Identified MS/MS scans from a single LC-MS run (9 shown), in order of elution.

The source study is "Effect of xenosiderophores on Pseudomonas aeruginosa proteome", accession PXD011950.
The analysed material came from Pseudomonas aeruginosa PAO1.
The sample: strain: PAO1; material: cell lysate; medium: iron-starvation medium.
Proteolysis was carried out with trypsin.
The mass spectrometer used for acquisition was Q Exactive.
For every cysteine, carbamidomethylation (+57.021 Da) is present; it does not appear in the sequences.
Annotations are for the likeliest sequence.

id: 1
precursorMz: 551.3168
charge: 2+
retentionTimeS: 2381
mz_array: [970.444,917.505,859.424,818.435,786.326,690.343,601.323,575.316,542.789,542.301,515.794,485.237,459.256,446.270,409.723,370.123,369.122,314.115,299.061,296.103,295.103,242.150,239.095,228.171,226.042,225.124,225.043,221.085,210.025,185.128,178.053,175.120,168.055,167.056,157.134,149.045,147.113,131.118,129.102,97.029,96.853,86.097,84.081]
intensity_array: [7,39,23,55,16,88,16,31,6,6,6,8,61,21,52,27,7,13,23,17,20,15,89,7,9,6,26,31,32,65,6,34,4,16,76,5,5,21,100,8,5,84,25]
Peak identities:
m/z 175.120: y1 +R
m/z 446.270: y4 +AVT
m/z 575.316: y5 +E
m/z 690.343: y6 +D
m/z 818.435: y7 +K
m/z 409.723: y7^2+
m/z 917.505: y8 +V
m/z 459.256: y8^2+
m/z 515.794: y9^2+ +I
m/z 185.128: b2 +AI
m/z 157.134: a2
m/z 228.171: internal VK
m/z 84.081: imm(K-NH3)
m/z 86.097: imm(L/I)
ID: AIVKDEAVTR
Confidence: 99%
Not ruled out: none found
Matched intensity: 53%; Bond coverage: 7 of 9; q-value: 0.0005; Order taken from the database: A7-T9

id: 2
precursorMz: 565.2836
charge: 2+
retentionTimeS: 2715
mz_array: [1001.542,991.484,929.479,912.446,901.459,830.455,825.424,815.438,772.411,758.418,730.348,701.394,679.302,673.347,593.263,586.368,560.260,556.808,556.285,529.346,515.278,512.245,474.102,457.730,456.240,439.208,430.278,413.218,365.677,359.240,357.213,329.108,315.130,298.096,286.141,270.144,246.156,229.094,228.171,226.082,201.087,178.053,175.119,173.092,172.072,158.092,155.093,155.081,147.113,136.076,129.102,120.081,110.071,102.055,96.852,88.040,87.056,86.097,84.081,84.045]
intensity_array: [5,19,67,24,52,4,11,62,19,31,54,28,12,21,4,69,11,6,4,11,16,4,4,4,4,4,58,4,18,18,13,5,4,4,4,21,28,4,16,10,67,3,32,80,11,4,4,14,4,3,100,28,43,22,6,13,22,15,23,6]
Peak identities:
m/z 175.119: y1 +R
m/z 246.156: y2 +A
m/z 359.240: y3 +L
m/z 430.278: y4 +A
m/z 529.346: y5 +V
m/z 586.368: y6 +G
m/z 701.394: y7 +D
m/z 758.418: y8 +G
m/z 815.438: y9 +G
m/z 929.479: y10 +N
m/z 201.087: b2 +AE
m/z 315.130: b3 +N
m/z 158.092: y1-NH3
m/z 912.446: y10-NH3
m/z 456.240: y10-H2O^2+
m/z 173.092: a2
m/z 172.072: internal NG
m/z 229.094: internal NGG
m/z 84.045: imm(E-H2O)
m/z 86.097: imm(L/I)
m/z 87.056: imm(N)
m/z 88.040: imm(D)
m/z 102.055: imm(E)
ID: AENGGDGVALAR
Confidence: 99%
Not ruled out: none found
Matched intensity: 54%; Bond coverage: 10 of 11; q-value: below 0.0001; Order taken from the database: A1-E2

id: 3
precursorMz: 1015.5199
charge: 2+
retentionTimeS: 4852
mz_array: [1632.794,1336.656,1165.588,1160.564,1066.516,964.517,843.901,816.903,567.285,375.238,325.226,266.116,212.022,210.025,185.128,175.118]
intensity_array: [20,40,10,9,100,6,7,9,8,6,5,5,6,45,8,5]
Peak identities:
m/z 175.118: y1 +R
m/z 375.238: y3 +TV
m/z 1066.516: y10
m/z 1165.588: y11 +V
m/z 1336.656: y13 +GN
m/z 1632.794: y16 +PAQ
m/z 816.903: y16^2+
m/z 185.128: b2 +AI
m/z 964.517: b10
m/z 567.285: internal PAQGNV
ID: AIVNPAQGNVPAGTYSDTVR
Confidence: 90%
Not ruled out: none found
Matched intensity: 73%; Bond coverage: 7 of 19; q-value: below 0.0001; Order taken from the database: A1-I2, V3-N4, P5-Q7, G8-N9, P11-D17, T18-V19

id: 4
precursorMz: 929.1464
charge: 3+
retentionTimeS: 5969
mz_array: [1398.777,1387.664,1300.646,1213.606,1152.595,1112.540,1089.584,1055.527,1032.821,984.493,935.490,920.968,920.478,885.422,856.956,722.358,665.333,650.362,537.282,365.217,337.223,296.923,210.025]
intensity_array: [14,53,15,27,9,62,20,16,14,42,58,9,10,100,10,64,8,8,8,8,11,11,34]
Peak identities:
m/z 537.282: y5
m/z 665.333: y7 +GA
m/z 722.358: y8 +G
m/z 885.422: y9 +Y
m/z 984.493: y10 +V
m/z 1055.527: y11 +A
m/z 1112.540: y12 +G
m/z 1213.606: y13 +T
m/z 1300.646: y14 +S
m/z 1387.664: y15 +S
m/z 1152.595: y24^2+
m/z 935.490: b9
m/z 1089.584: b11 +PG
m/z 650.362: b13^2+ +PL
m/z 1398.777: b14 +V
m/z 856.956: b18-H2O^2+
m/z 365.217: internal PGPL
ID: VTSPPREPAPGPLVSSTGAVYGGAFGSAR
Confidence: 99%
Not ruled out: none found
Matched intensity: 85%; Bond coverage: 14 of 28; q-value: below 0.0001; Order taken from the database: V1-P5, R6-A9, P10-G11, P12-L13, G23-A24, F25-R29

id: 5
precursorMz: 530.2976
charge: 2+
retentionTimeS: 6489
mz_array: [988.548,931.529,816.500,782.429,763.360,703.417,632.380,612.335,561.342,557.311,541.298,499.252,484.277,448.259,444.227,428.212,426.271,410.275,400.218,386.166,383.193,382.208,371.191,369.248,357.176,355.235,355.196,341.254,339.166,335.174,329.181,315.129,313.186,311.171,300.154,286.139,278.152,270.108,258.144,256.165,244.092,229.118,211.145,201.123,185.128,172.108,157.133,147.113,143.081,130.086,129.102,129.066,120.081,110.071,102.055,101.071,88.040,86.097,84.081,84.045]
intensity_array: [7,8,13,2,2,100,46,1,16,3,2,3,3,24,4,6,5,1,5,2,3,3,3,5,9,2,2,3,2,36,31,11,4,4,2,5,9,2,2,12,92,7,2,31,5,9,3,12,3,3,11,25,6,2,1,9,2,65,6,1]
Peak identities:
m/z 147.113: y1 +K
m/z 278.152: y2 +M
m/z 335.174: y3 +G
m/z 448.259: y4 +I
m/z 561.342: y5 +L
m/z 632.380: y6 +A
m/z 703.417: y7 +A
m/z 816.500: y8 +I
m/z 931.529: y9 +D
m/z 988.548: y10 +G
m/z 129.066: b2 +AG
m/z 244.092: b3 +D
m/z 357.176: b4 +I
m/z 428.212: b5 +A
m/z 499.252: b6 +A
m/z 612.335: b7 +L
m/z 129.102: y1-H2O
m/z 130.086: y1-NH3
m/z 339.166: b4-H2O
m/z 101.071: a2
m/z 329.181: a4
m/z 400.218: a5
m/z 143.081: internal AA
m/z 157.133: internal IA-CO
m/z 185.128: internal IA
m/z 201.123: internal DI-CO
m/z 229.118: internal DI
m/z 256.165: internal IAA
m/z 286.139: internal GDI
m/z 300.154: internal DIA
m/z 355.235: internal ALIG
m/z 369.248: internal IAAL
m/z 371.191: internal DIAA
m/z 84.081: imm(K-NH3)
m/z 86.097: imm(L/I)
m/z 88.040: imm(D)
ID: AGDIAALIGMK
Confidence: 99%
Not ruled out: none found
Matched intensity: 89%; Bond coverage: 10 of 10; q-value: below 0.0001; Order taken from the database: none

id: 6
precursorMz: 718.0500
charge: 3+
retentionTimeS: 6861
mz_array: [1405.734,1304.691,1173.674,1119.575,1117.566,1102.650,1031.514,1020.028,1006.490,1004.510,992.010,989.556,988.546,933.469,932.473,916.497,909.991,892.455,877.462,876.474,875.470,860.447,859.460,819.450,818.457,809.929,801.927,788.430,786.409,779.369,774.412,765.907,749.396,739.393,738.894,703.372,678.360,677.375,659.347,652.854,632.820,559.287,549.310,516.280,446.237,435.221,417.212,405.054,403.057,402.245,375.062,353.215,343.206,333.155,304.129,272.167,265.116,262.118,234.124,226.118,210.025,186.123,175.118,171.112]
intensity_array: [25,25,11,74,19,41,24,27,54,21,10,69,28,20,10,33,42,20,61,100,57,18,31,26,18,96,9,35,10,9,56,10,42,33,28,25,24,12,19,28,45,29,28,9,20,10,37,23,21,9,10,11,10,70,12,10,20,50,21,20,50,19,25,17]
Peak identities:
m/z 175.118: y1 +R
m/z 402.245: y3 +LN
m/z 549.310: y4 +F
m/z 678.360: y5 +E
m/z 749.396: y6 +A
m/z 877.462: y7 +Q
m/z 1006.490: y8 +E
m/z 1119.575: y9 +L
m/z 1304.691: y11 +GK
m/z 652.854: y11^2+
m/z 1405.734: y12 +T
m/z 703.372: y12^2+
m/z 738.894: y13^2+ +A
m/z 774.412: y14^2+ +A
m/z 809.929: y15^2+ +A
m/z 859.460: y16^2+ +V
m/z 909.991: y17^2+ +T
m/z 1020.028: y19^2+ +GY
m/z 171.112: b2 +LG
m/z 435.221: b4 +YT
m/z 765.907: y14-NH3^2+
m/z 417.212: b4-H2O
m/z 516.280: b5-H2O
m/z 186.123: internal GK
m/z 265.116: internal YT
m/z 739.393: y13^2+ M+1
ID: LGYTVAAATGKLEQAEFLNR
Confidence: 99%
Not ruled out: none found
Matched intensity: 46%; Bond coverage: 17 of 19; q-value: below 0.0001; Order taken from the database: G10-K11, L18-N19
Probable co-eluting peptide: NFALIGAAGYIAPR [z=2] - b2 262.118, b3 333.155, y3 343.206, b4 446.237, y9 875.470

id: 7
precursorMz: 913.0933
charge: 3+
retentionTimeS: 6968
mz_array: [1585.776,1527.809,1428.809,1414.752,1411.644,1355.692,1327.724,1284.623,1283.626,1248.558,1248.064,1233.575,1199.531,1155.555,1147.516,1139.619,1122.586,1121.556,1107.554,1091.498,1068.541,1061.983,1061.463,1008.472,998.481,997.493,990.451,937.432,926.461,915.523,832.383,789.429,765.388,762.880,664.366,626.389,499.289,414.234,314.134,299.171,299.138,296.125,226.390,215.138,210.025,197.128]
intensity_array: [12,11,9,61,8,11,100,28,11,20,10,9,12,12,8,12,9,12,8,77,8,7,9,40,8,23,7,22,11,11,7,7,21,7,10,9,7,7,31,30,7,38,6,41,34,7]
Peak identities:
m/z 765.388: y6
m/z 937.432: y8 +GD
m/z 1008.472: y9 +A
m/z 1121.556: y10 +I
m/z 1284.623: y11 +Y
m/z 1091.498: y19^2+
m/z 1199.531: y21^2+ +SE
m/z 1248.064: y22^2+ +P
m/z 832.383: y22^3+
m/z 990.451: y9-H2O
m/z 1147.516: y20-NH3^2+
m/z 215.138: a2
m/z 296.125: internal PSE-H2O
m/z 314.134: internal PSE
m/z 1248.558: y22^2+ M+1
ID: EIPSEPGFCIDHAYIAGDSFQVER
Confidence: 90%
Not ruled out: none found
Matched intensity: 44%; Bond coverage: 8 of 23; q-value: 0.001; Order taken from the database: E1-I2, S4-E5, P6-A13, G17-D18, S19-R24
Probable co-eluting peptide: GQLLSPDTVQTELGVIR [z=2] - b3 299.171, b5 499.289, y8 915.523, y12 1327.724, y13 1414.752

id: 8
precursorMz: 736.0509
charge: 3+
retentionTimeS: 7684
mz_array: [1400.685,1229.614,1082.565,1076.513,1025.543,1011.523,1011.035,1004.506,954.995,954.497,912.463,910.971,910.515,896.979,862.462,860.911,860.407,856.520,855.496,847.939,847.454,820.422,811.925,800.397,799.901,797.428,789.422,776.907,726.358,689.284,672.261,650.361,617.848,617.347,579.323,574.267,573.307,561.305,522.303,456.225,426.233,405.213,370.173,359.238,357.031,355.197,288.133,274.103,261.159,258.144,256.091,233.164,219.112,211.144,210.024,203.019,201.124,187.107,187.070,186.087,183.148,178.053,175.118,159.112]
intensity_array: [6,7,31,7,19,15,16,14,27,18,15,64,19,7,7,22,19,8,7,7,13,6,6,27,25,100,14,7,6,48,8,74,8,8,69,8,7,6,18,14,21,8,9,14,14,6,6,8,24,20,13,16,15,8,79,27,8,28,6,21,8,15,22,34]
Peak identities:
m/z 175.118: y1 +R
m/z 561.305: y5
m/z 820.422: y8 +TAS
m/z 811.925: y15^2+
m/z 847.454: y16^2+ +A
m/z 896.979: y17^2+ +V
m/z 954.497: y18^2+ +D
m/z 1011.035: y19^2+ +I
m/z 186.087: b2 +GQ
m/z 650.361: y12-H2O^2+
m/z 954.995: y18^2+ M+1
ID: GQIDVAAAYRDLLTASSEVAR
Confidence: 90%
Not ruled out: none found
Matched intensity: 18%; Bond coverage: 8 of 20; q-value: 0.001; Order taken from the database: G1-Q2, A7-L13, T14-S16, S17-A20

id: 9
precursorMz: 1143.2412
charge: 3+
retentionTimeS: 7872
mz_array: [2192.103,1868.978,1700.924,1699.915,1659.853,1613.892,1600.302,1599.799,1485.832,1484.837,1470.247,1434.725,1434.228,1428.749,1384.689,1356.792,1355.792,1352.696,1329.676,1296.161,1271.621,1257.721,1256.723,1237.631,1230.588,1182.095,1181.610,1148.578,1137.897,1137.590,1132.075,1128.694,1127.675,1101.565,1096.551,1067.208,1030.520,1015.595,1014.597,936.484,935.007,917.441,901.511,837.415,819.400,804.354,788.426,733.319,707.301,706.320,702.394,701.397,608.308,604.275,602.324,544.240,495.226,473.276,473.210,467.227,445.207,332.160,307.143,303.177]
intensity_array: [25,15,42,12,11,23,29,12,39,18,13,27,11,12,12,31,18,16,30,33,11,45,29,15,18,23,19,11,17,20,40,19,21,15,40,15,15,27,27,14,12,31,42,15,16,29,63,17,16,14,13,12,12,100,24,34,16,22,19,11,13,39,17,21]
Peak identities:
m/z 307.143: y2 +CK
m/z 604.275: y5 +PAE
m/z 733.319: y6 +E
m/z 804.354: y7 +A
m/z 917.441: y8 +L
m/z 1030.520: y9 +I
m/z 1101.565: y10 +A
m/z 1230.588: y11 +E
m/z 1329.676: y12 +V
m/z 1428.749: y13 +V
m/z 2192.103: y20
m/z 1096.551: y20^2+
m/z 1132.075: y21^2+ +A
m/z 1181.610: y22^2+ +V
m/z 1296.161: y24^2+ +TQ
m/z 1352.696: y25^2+ +L
m/z 1434.228: y26^2+ +Y
m/z 1599.799: y29^2+ +PYA
m/z 837.415: b7
m/z 473.210: b4-NH3
m/z 544.240: b5-NH3
m/z 706.320: b6-H2O
m/z 707.301: b6-NH3
m/z 819.400: b7-H2O
m/z 1148.578: b10-NH3
m/z 1659.853: b15-NH3
m/z 332.160: internal PYA
m/z 495.226: internal PYAY
m/z 608.308: internal PYAYL
m/z 1434.725: y26^2+ M+1
m/z 1600.302: y29^2+ M+1
ID: QTPYAYLTQVAPLTEGEHVVEAILAEPAECK
Confidence: 99%
Not ruled out: none found
Matched intensity: 50%; Bond coverage: 17 of 30; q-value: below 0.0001; Order taken from the database: Q1-T2, P3-A5, T8-Q9, P12-H18, P27-E29, C30-K31
Probable co-eluting peptide: MDLGPASQEVELLLSVEGIRQ [z=2] - y2 303.177, y5 602.324, y6 701.397, y7 788.426, y8 901.511, y9 1014.597, y10 1127.675, y11 1256.723, y12 1355.792, y13 1484.837, y15 1699.915